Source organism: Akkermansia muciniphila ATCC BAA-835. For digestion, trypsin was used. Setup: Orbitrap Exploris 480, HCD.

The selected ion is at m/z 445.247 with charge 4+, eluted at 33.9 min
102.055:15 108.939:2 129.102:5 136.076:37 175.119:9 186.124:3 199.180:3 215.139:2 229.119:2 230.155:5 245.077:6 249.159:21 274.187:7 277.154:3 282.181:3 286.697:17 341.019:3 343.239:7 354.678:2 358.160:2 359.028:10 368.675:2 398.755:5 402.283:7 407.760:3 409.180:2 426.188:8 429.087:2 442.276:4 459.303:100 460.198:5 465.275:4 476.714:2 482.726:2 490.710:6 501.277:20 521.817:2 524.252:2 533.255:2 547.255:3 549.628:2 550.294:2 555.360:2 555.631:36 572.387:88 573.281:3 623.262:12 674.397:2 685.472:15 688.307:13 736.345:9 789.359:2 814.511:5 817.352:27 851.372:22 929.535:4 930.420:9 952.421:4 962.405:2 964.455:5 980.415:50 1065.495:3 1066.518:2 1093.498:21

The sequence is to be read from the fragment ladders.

The neutral mass is 1776.959 Da for the 4+ precursor at m/z 445.247.

With water plus a proton (19.018) as the starting point, the y ladder from the C-terminus reads:
y1 175.119: +156.101 = R
y2 274.187: +99.068 = V
y3 402.283: +128.096 = K
y4 459.303: +57.020 = G
y5 572.387: +113.084 = L/I
y6 685.472: +113.085 = L/I
y7 814.511: +129.039 = E
y8 929.535: +115.024 = D
What remains between the final y ion and the whole peptide (MH+)? 848.43 = an unassigned stretch

Series: b; read from: N-terminus; start: a proton (1.007):
b2 277.154: +276.147 = tentatively L/I + Y, order unknown
b ion 736.345: +459.191 = an unassigned stretch
b ion 964.455: +228.110 = tentatively D + L/I, or E + V, or M + P, order unknown
b ion 1093.498: +129.043 = E

b 736.345 plus y 929.535 differs from the neutral mass plus two protons by 113.09 = L/I

Result: (276.147 Da)(459.191 Da)LDELLGKVR, incomplete where a mass is shown. L is written for L/I.

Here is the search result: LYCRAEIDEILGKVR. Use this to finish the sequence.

276.147 = LY (calculated 276.147)
459.191 = CRAE (calculated 459.190)
Total: 1776.956 Da calculated, 1776.959 Da from the precursor.

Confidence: 0.99
Fragment matches: 102.055 immonium E | 136.076 immonium Y | 175.119 y1 | 186.124 int(GK) | 229.119 int(ID) | 230.155 y4++ | 245.077 int(DE) | 249.159 a2 | 274.187 y2 | 277.154 b2 | 286.697 y5++ | 343.239 y6++ | 358.160 int(EID) | 368.675 b6++ | 398.755 y7-H2O++ | 402.283 y3 | 407.760 y7++ | 442.276 y4-NH3 | 459.303 y4 | 460.198 int(CRAE) | 465.275 y8++ | 482.726 b8++ | 501.277 y13+++ | 521.817 y9++ | 547.255 b9++ | 555.360 y5-NH3 | 555.631 y14+++ | 572.387 y5 | 685.472 y6 | 736.345 b6 | 814.511 y7 | 929.535 y8 | 964.455 b8 | 1093.498 b9